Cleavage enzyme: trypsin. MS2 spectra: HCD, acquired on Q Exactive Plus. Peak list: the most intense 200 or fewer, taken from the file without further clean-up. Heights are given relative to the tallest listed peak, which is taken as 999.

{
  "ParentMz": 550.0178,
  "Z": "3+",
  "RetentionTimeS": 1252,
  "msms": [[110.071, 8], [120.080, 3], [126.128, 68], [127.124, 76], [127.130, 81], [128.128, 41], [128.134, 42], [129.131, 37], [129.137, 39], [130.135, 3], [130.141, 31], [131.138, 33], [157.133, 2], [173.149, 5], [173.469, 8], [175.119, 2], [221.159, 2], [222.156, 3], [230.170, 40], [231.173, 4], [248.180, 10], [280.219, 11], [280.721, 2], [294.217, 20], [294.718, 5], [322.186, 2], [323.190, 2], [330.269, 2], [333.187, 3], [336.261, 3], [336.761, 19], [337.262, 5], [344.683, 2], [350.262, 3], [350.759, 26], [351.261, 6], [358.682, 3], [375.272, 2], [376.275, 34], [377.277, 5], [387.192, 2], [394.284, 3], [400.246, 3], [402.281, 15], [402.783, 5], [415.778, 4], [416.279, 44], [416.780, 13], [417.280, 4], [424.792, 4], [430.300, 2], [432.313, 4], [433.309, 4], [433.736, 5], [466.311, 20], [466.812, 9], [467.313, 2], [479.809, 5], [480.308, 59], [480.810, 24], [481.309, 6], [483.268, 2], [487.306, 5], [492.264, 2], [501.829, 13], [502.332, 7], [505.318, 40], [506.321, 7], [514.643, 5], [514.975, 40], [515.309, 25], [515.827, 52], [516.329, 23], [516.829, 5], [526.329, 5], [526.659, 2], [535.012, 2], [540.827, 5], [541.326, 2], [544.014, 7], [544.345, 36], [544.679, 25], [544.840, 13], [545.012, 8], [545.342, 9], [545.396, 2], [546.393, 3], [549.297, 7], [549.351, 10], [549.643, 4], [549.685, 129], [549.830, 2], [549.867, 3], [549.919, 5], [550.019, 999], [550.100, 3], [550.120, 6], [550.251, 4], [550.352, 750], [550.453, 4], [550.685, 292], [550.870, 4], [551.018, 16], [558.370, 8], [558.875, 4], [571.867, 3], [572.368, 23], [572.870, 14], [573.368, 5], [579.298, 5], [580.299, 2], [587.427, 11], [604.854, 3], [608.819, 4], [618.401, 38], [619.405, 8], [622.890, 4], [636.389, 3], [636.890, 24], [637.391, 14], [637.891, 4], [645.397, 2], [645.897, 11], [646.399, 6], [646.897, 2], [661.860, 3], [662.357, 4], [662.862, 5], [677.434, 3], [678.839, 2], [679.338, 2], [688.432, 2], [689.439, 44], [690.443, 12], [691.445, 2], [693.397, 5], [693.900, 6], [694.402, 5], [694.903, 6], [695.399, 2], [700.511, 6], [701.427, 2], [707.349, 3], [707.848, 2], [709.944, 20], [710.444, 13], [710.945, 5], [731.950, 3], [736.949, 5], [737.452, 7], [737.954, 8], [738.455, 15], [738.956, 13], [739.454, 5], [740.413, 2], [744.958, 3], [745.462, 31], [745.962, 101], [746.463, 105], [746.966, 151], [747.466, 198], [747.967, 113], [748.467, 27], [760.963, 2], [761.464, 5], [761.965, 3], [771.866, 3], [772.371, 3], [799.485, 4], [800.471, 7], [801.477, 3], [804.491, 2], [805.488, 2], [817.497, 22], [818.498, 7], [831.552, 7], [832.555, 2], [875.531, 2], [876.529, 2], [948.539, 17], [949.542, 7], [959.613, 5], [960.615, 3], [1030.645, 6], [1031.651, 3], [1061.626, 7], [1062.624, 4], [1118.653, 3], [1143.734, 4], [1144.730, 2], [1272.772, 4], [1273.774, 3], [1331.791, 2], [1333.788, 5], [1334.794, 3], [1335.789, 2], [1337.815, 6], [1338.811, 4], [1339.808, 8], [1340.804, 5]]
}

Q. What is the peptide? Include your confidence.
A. (+229.16)-K(+229.16)IMQALEK(+229.16) (prob. 99%)

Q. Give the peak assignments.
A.
y1: 376.275
y2: 505.318
y3: 618.401
y4: 689.439
y5: 817.497
y6: 948.539
y7: 1061.626
b1: 587.427
b1^2: 294.217
b2: 700.511
b2^2: 350.759
b3: 831.552
b3^2: 416.279
b4: 959.613
b4^2: 480.308
b5: 1030.645
b5^2: 515.827
b6: 1143.734
b6^2: 572.368
b7: 1272.772
b7^2: 636.890
y2-H2O: 487.306
y5-H2O: 799.485
y5-NH3: 800.471
y5-H2O^2: 400.246
precursor-H2O^3: 544.014
precursor-NH3^3: 544.345
precursor^3: 550.019
cleaved tag: 230.170
reporter ion: 126.128
reporter ion: 127.124
reporter ion: 127.130
reporter ion: 128.128
reporter ion: 128.134
reporter ion: 129.131
reporter ion: 129.137
reporter ion: 130.135
reporter ion: 130.141
reporter ion: 131.138
cleaved tag isotope: 231.173
b1^2 isotope: 294.718
b2^2 isotope: 351.261
y1 isotope: 377.277
b3^2 isotope: 416.780
b3^2 2nd isotope: 417.280
b4^2 isotope: 480.810
b4^2 2nd isotope: 481.309
y2 isotope: 506.321
b5^2 isotope: 516.329
b5^2 2nd isotope: 516.829
precursor-NH3^3 isotope: 544.679
precursor-NH3^3 2nd isotope: 545.012
precursor-NH3^3 3rd isotope: 545.342
b6^2 isotope: 572.870
b6^2 2nd isotope: 573.368
y3 isotope: 619.405
b7^2 isotope: 637.391
b7^2 2nd isotope: 637.891
y4 isotope: 690.443
y4 2nd isotope: 691.445
y5-NH3 isotope: 801.477
y5 isotope: 818.498
b3 isotope: 832.555
y6 isotope: 949.542
b4 isotope: 960.615
b5 isotope: 1031.651
y7 isotope: 1062.624
b6 isotope: 1144.730
b7 isotope: 1273.774